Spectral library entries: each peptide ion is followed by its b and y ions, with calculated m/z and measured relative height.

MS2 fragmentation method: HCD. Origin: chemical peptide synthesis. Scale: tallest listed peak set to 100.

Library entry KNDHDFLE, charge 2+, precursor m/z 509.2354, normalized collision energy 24
148.060(37.0) (y1)
261.145(21.0) (y2)
305.633(4.0) (b5 2+)
358.172(2.0) (b3)
379.167(32.0) (b6 2+)
408.213(4.0) (y3)
435.709(100.0) (b7 2+)
495.231(6.0) (b4)
523.240(1.0) (y4)
610.258(14.0) (b5)
660.299(2.0) (y5)
757.326(28.0) (b6)
775.326(2.0) (y6)
870.410(22.0) (b7)
889.369(6.0) (y7)

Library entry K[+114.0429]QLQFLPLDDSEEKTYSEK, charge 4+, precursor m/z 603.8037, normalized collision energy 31
147.113(5.0) (y1)
276.155(2.0) (y2)
306.677(3.0) (b4 2+)
363.187(4.0) (y3)
371.204(3.0) (b2)
380.211(3.0) (b5 2+)
484.288(4.0) (b3)
485.279(1.0) (b7 2+)
514.239(18.0) (y13 3+)
526.251(3.0) (y4)
550.759(3.0) (y9 2+)
608.272(3.0) (y10 2+)
612.346(14.0) (b4)
627.298(3.0) (y5)
665.786(10.0) (y11 2+)
722.328(14.0) (y12 2+)
755.393(2.0) (y6)
759.415(36.0) (b5)
770.854(100.0) (y13 2+)
827.396(3.0) (y14 2+)
872.499(4.0) (b6)
884.436(2.0) (y7)
1013.479(2.0) (y8)
1100.511(3.0) (y9)
1215.538(3.0) (y10)
1330.564(5.0) (y11)
1443.649(2.0) (y12)

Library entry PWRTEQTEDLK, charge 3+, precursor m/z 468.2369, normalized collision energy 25
147.113(10.6) (y1)
260.197(53.2) (y2)
335.669(4.3) (b5 2+)
399.698(6.4) (b6 2+)
450.222(4.3) (b7 2+)
514.743(6.4) (b8 2+)
560.286(8.5) (y9 2+)
572.257(100.0) (b9 2+)
605.314(4.3) (y5)
653.325(36.2) (y10 2+)
670.331(4.3) (b5)
798.389(4.3) (b6)
1143.506(2.1) (b9)

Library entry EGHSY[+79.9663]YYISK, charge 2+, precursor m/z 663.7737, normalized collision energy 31
147.113(30.0) (y1)
234.145(100.0) (y2)
324.130(20.0) (b3)
347.229(17.0) (y3)
411.162(5.0) (b4)
510.292(7.0) (y4)
570.742(48.0) (y8 2+)
599.252(13.0) (y9 2+)
654.192(6.0) (b5)
673.356(8.0) (y5)
817.255(16.0) (b6)
916.385(11.0) (y6)
980.319(30.0) (b7)
1003.417(35.0) (y7)
1093.403(11.0) (b8)
1180.435(4.0) (b9)